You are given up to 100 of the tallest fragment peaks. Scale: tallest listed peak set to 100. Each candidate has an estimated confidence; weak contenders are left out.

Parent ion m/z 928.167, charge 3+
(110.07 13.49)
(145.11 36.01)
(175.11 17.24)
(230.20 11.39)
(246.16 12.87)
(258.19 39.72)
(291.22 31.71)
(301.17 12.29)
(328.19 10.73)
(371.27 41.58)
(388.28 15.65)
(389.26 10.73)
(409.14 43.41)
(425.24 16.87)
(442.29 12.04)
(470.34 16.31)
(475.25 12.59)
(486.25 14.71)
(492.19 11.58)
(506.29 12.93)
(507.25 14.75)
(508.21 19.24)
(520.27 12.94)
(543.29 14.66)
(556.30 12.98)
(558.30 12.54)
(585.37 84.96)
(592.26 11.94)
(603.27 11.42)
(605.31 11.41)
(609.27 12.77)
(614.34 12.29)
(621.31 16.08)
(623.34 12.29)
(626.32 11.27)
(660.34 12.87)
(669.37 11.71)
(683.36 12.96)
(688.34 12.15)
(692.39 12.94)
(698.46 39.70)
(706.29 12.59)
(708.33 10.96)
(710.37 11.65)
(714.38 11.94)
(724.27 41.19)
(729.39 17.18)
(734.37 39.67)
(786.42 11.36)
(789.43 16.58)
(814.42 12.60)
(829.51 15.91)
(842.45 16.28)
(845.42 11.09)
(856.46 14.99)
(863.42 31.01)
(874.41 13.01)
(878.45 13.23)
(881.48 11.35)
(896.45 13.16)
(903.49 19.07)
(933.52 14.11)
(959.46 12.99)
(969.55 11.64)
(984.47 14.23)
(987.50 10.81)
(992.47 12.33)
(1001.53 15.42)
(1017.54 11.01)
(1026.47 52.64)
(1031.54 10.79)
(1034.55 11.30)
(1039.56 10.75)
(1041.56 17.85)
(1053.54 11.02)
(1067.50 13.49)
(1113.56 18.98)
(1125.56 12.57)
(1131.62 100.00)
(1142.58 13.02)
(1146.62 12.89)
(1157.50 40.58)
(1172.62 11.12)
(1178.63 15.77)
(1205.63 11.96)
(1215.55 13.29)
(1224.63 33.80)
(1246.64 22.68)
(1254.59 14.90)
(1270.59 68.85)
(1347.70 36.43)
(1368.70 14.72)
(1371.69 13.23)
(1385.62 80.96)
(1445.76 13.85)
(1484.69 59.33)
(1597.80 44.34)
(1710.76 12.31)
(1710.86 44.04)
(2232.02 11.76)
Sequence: [+144.1021]-TM[+15.9949]K[+144.1021]ETSIELPGIFSYEITFK[+144.1021] - 90%
Molecular formula: C120[13C]9H204N25[15N]3O37S
Share of listed intensity explained: 11%
Bonds covered: 7 of 19
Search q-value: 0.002
Protein: Uncharacterized protein (DN052_09045, A0A2W1K234)
Taxon: Acidithiobacillus ferrooxidans
Measured neutral mass: 2781.479 Da
Order not fixed by the main ion series: M2-E8, P10-I12, S14-Y15, E16-F19
Assigned peaks:
| m/z | ion |
|---|---|
| 291.22 | y1 |
| 1031.54 | y7 |
| 1178.63 | y8 |
| 1445.76 | y11 |
| 246.16 | b1 |
| 1224.63 | b8 |
| 669.37 | b9++ |
| 1001.53 | b15++ |
| 1246.64 | b19++ |
| 714.38 | y11-H2O++ |
| 878.45 | b5-NH3 |
| 145.11 | tag ion |

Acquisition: The sample originates from Acidithiobacillus ferrooxidans ATCC 53993. The study asks how the biomining acidophile Acidithiobacillus ferrooxidans ATCC 53993 copes with high cadmium concentrations. Cells grown without cadmium, cells adapted to 100 mM CdSO4 and cells given a 60 min shock in 75 mM CdSO4 were compared by iTRAQ 4-plex quantitative proteomics. The three labelled samples were pooled into one mix, which was injected three times as technical replicates. Sample conditions: strain: ATCC 53993; material: cells; itraq mix: control (114), adapted to 100 mM CdSO4 (115), 60 min shock in 75 mM CdSO4 (116). Enzymatic digestion was performed using trypsin. Recorded on TripleTOF 5600.